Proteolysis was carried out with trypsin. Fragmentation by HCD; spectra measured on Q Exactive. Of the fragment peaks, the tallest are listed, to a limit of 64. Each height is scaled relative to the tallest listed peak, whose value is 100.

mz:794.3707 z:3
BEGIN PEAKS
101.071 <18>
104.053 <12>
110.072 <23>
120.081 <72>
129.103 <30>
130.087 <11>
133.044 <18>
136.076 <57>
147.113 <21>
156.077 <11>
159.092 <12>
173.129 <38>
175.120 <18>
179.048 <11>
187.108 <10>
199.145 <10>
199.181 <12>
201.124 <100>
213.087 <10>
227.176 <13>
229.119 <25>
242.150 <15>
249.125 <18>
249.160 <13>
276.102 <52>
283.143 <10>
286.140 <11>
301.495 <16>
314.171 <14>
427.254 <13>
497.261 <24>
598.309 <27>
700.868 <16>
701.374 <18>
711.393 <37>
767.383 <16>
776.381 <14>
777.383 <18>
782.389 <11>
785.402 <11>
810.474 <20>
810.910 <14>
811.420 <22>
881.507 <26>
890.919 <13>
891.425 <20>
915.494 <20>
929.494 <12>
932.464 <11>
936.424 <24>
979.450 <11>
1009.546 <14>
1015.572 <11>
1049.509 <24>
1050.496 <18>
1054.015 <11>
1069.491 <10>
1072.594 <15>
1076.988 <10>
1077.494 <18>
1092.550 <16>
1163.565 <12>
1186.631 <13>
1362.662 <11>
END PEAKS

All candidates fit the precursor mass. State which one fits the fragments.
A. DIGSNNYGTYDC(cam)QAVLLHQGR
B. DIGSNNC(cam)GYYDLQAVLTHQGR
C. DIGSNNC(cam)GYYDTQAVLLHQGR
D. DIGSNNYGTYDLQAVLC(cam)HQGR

Choice B, DIGSNNC(cam)GYYDLQAVLTHQGR. Totals of matched b and y ions: 6 for A, 14 for B, 9 for C and 6 for D.

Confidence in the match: 0.99
Fragment matches: 201.124 is a2, 136.076 is Imm-Y, 711.393 is y6, 598.309 is y5, 881.507 is y8, 229.119 is b2, 497.261 is y4, 110.072 is Imm-H, 810.474 is y7, 891.425 is y15²⁺ isotope, 133.044 is Imm-C(cam), 701.374 is y12²⁺ isotope, 101.071 is Imm-Q, 1077.494 is y19²⁺ isotope, 175.120 is y1, 700.868 is y12²⁺, 1009.546 is y9, 810.910 is y14²⁺, 890.919 is y15²⁺, 286.140 is b3, 782.389 is y13²⁺, 1076.988 is y19²⁺